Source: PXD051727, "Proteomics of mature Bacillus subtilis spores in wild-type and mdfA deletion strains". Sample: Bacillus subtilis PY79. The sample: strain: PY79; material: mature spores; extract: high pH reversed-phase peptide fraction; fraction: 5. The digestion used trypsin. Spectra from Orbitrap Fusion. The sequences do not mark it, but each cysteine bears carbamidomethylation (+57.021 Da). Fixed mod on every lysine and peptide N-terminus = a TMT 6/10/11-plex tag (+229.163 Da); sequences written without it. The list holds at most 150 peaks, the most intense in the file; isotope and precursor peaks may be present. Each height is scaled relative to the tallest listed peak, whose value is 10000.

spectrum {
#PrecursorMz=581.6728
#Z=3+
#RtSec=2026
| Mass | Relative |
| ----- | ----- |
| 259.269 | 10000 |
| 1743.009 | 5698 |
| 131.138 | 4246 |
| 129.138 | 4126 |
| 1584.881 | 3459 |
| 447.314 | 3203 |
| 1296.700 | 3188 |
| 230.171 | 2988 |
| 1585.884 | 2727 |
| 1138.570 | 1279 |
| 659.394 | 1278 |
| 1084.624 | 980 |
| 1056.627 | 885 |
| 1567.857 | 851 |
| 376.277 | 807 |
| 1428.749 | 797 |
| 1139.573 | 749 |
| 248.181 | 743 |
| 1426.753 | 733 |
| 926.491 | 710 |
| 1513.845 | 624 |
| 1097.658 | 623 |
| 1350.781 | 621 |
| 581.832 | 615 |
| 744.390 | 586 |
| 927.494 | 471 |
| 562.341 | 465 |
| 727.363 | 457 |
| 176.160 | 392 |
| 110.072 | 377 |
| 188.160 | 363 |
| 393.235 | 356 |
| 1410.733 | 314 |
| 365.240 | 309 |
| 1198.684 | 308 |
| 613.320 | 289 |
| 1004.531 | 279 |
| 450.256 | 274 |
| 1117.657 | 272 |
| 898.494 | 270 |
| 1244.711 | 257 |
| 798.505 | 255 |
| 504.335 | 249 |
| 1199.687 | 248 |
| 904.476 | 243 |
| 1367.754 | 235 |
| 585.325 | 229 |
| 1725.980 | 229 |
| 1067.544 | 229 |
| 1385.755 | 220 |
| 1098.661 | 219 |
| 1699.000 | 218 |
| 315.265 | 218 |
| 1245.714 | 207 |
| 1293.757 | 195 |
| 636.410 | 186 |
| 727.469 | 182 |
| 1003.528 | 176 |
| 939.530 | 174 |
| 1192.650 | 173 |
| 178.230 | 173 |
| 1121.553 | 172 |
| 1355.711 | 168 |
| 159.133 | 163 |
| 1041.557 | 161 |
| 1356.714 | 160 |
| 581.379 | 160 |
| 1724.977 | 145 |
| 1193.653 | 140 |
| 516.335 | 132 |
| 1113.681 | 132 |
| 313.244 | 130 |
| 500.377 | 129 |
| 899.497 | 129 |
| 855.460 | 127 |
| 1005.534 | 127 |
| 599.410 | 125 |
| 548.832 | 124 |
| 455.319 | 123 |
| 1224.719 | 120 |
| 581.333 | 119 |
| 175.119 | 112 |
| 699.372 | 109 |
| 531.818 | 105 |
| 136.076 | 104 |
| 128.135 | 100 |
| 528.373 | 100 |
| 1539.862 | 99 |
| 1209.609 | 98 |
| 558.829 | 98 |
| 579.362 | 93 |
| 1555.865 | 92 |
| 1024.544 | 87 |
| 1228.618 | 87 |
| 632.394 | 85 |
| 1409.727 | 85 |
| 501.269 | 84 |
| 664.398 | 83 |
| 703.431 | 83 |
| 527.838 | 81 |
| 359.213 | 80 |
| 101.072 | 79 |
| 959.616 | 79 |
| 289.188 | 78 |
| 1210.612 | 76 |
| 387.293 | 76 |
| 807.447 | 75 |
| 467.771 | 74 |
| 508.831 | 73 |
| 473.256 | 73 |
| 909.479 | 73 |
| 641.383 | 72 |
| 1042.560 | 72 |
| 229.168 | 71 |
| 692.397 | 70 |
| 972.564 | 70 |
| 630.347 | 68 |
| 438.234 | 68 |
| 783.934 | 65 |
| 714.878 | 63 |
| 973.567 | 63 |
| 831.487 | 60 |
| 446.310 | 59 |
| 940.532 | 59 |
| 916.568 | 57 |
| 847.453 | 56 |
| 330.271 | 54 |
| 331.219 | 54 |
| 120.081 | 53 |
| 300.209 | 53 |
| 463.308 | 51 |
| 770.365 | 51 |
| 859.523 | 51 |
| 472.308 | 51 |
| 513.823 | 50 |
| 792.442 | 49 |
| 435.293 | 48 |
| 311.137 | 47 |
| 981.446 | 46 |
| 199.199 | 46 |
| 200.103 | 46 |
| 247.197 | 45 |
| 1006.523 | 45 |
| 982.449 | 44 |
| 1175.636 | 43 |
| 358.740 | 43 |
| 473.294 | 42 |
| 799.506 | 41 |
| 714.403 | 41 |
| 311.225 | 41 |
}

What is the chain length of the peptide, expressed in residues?
9 residues long.

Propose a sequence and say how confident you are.
YGYNKPN[+0.9840]AK (confident)

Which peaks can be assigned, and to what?
128.135 -> reporter | 129.138 -> reporter | 131.138 -> reporter | 136.076 -> immonium Y | 230.171 -> cleaved tag | 365.240 -> a1 | 376.277 -> y1 | 393.235 -> b1 | 447.314 -> y2 | 450.256 -> b2 | 508.831 -> y5++ | 562.341 -> y3 | 585.325 -> a3 | 613.320 -> b3 | 641.383 -> y4-H2O | 659.394 -> y4 | 692.397 -> int GYNK | 699.372 -> a4 | 727.363 -> b4 | 1056.627 -> a5 | 1084.624 -> b5 | 1293.757 -> y7 | 1296.700 -> b7 | 1350.781 -> y8 | 1743.009 -> precursor